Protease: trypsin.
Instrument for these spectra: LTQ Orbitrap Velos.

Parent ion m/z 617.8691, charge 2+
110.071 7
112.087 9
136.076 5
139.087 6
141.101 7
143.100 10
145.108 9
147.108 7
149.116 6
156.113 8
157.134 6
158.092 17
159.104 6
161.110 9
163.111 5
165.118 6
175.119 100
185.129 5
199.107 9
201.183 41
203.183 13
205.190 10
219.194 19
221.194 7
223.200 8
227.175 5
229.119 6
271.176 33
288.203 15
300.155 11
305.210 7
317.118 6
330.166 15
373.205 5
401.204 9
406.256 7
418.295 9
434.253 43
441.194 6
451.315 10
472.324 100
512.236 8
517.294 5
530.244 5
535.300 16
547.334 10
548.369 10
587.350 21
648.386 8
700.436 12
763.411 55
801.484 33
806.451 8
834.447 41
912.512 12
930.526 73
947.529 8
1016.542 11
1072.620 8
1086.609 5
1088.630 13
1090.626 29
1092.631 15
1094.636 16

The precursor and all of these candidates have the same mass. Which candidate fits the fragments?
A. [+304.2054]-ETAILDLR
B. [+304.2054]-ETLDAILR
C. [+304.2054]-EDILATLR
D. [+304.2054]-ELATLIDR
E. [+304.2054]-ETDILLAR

Answer: B

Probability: 99%
What each peak is: 175.119 [y1] | 288.203 [y2] | 472.324 [y4] | 587.350 [y5] | 700.436 [y6] | 801.484 [y7] | 434.253 [b1] | 535.300 [b2] | 648.386 [b3] | 763.411 [b4] | 834.447 [b5] | 947.529 [b6] | 158.092 [y1-NH3] | 271.176 [y2-NH3] | 517.294 [b2-H2O] | 406.256 [a1] | 806.451 [a5] | 157.134 [int AI-CO] | 185.129 [int AI] | 227.175 [int IL] | 229.119 [int LD] | 300.155 [int LDA] | 330.166 [int TLD] | 401.204 [int TLDA] | 112.087 [imm. R-NH3] | 305.210 [whole tag]